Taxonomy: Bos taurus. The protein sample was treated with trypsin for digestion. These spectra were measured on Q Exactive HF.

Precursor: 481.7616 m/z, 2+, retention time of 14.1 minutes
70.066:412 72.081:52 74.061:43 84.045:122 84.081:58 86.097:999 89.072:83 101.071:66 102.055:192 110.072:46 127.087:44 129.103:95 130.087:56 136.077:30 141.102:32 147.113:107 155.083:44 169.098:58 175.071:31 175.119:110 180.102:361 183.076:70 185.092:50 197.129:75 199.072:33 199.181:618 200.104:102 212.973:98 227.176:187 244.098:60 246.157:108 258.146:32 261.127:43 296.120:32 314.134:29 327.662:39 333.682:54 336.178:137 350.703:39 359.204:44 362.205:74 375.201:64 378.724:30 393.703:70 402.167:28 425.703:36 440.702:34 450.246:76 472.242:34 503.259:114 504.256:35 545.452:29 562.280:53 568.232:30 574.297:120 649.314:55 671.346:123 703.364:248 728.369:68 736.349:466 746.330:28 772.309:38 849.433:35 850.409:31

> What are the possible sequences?
LLSSAESQK
Posterior probability: 99%

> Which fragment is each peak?
- immonium E-H2O, 84.05
- immonium K-NH3, 84.08
- immonium L/I, 86.10
- immonium Q, 101.07
- immonium E, 102.06
- y1-H2O, 129.10
- y1-NH3, 130.09
- y1, 147.11
- a2, 199.18
- b2, 227.18
- y2-NH3, 258.15
- y3, 362.21
- y5, 562.28
- y6, 649.31
- y7, 736.35
- y8, 849.43
Probable co-eluting peptide: AQDSPSEGPAQEAR [z=3] - y1 175.12, b2 200.10, y2 246.16, y3 375.20, y4 503.26, y5 574.30, y6 671.35, y7 728.37, b8 772.31